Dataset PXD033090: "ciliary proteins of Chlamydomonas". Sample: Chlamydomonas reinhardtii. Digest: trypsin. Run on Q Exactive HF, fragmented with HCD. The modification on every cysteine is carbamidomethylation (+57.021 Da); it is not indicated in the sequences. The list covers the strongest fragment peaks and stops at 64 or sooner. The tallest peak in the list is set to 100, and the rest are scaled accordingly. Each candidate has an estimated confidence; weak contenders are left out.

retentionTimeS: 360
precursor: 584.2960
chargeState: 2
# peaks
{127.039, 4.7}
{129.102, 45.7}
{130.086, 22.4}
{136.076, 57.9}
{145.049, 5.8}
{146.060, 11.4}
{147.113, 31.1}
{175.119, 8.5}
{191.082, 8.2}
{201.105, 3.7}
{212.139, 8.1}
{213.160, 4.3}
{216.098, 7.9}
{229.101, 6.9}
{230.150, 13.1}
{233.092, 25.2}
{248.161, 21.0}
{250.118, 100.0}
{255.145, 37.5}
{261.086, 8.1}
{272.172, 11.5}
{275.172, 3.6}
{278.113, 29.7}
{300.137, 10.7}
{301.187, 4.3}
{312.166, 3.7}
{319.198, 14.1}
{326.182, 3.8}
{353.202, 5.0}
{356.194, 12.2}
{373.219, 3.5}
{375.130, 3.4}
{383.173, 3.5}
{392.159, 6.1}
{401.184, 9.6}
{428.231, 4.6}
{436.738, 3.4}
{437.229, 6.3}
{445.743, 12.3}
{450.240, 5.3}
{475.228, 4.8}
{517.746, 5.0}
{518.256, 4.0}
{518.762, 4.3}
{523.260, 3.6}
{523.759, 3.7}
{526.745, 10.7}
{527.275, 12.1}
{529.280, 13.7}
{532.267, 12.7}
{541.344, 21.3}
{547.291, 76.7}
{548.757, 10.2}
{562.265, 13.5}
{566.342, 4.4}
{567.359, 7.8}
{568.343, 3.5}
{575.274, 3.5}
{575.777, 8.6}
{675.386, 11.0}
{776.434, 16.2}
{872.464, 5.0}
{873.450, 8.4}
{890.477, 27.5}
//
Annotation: y1 +K = 147.113; y2 +T = 248.161; y3 +A = 319.198; y4 +M = 450.240; y5 +P = 547.291; y6 +K = 675.386; y7 +T = 776.434; y8 +N = 890.477; y8²⁺ = 445.743; y9²⁺ +Y = 527.275; b2 +NY = 278.113; b3 +N = 392.159; y1-H2O = 129.102; y1-NH3 = 130.086; y2-H2O = 230.150; y3-H2O = 301.187; y5-H2O = 529.280; y8-H2O = 872.464; y8-NH3 = 873.450; y8-H2O²⁺ = 436.738; y8-NH3²⁺ = 437.229; y9-NH3²⁺ = 518.762; b2-NH3 = 261.086; b3-NH3 = 375.130; a2 = 250.118; prec-NH3²⁺ = 575.777; internal-PM-CO = 201.105; internal-NT = 216.098; internal-PM = 229.101; internal-PMA = 300.137; internal-PMAT = 401.184; internal-KPMA = 428.231; Y immonium = 136.076
Proposed peptide: NYNTKPMATK
Estimated probability: 99%
Close rivals: none
Mods: none
Molecular formula: C50H82N14O16S
Precursor error: +1.8 ppm
Intensity explained: 69%
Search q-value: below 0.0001
Source protein: MIR domain-containing protein (CHLRE_16g665450v5, A0A2K3CTW4)
Position in protein: 1864-1873
Neutral mass: 1166.577 Da
Residues the ladder does not order: none